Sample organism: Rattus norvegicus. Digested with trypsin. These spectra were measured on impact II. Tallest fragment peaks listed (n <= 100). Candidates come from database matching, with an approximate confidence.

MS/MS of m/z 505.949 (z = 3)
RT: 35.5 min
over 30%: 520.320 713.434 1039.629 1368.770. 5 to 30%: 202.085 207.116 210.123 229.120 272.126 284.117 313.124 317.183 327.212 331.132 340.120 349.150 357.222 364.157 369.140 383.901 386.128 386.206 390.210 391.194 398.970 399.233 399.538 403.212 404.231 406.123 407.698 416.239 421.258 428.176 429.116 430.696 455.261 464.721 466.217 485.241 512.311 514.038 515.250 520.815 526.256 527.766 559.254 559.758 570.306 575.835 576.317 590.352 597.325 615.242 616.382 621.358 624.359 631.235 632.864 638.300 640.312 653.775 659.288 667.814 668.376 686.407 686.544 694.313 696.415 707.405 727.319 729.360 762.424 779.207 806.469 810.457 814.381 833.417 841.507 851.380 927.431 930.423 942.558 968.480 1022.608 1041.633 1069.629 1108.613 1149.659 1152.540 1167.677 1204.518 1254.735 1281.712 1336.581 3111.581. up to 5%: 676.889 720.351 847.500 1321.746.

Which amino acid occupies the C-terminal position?
R, arginine.

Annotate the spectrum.
y5 at 616.382 | y6 at 713.434 | y6++ at 357.222 | y7++ at 421.258 | y8 at 942.558 | y9 at 1039.629 | y9++ at 520.320 | y10 at 1167.677 | y11 at 1281.712 | y12 at 1368.770 | b3 at 349.150 | y3-NH3 at 399.233 | y4-NH3 at 512.311 | y6-NH3 at 696.415 | y9-NH3 at 1022.608 | y10-H2O at 1149.659 | y10-NH3++ at 575.835 | y11-NH3++ at 632.864 | b9-H2O++ at 485.241 | a2 at 207.116 | int QPTK at 455.261

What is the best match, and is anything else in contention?
FSNQPTKPSLQLR
Conf.: secure, 99%

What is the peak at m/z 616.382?
Peak at m/z 616.382, assigned y5: the last 5 residues (SLQLR), charge 1+.

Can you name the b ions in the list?
b3.

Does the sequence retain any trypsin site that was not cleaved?
None.